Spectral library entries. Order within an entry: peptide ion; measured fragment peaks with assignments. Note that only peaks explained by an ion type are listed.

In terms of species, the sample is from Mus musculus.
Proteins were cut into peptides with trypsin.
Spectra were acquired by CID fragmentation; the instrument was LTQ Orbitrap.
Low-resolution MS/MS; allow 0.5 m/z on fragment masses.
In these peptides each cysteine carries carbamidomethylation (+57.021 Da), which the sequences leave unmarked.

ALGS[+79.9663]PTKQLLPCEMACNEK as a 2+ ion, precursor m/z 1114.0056
752.4=3 y6 | 845.3=5 b8-H2O | 878.6=2 b9-H3PO4 |
991.9=14 b18-H3PO4^2+ | 1022.4=13 y17^2+ | 1029.5=5 y18-H3PO4^2+ |
1064.9=100 precursor-H3PO4^2+ | 1089.4=66 b10 | 1090.5=24 b10 13C |
1138.2=69 y9 | 1139.3=33 y9 13C | 1251.5=9 y10 |
1252.5=6 y10 13C | 1346.8=4 b12 | 1364.6=3 y11 |
1365.4=3 y11 13C | 1492.6=5 y12 | 1620.7=4 y13 |
1621.6=2 y13 13C
Probability: 0.95

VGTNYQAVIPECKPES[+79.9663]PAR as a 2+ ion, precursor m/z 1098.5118
510.2=6 y4 | 638.3=12 y6-H3PO4 | 717.2=4 b7-NH3 |
736.2=10 y6 | 737.3=2 y6 13C | 815.5=3 b8-H2O |
816.3=9 b8-NH3 | 817.2=2 b8-NH3 13C | 846.3=2 y7-H2O |
864.2=4 y7 | 928.4=15 b9-H2O | 929.3=20 b9-NH3 |
930.5=4 b9-NH3 13C | 946.4=10 b9 | 1020.4=4 y17^2+ |
1040.5=13 y18-H2O^2+ or y18-NH3^2+ | 1049.4=100 precursor-H3PO4^2+ | 1152.4=29 y10-H3PO4 |
1250.3=45 y10 | 1251.5=29 y10 13C | 1265.4=7 y11-H3PO4 |
1332.6=2 b12 | 1363.3=15 y11 | 1686.6=4 b15
Probability: 0.99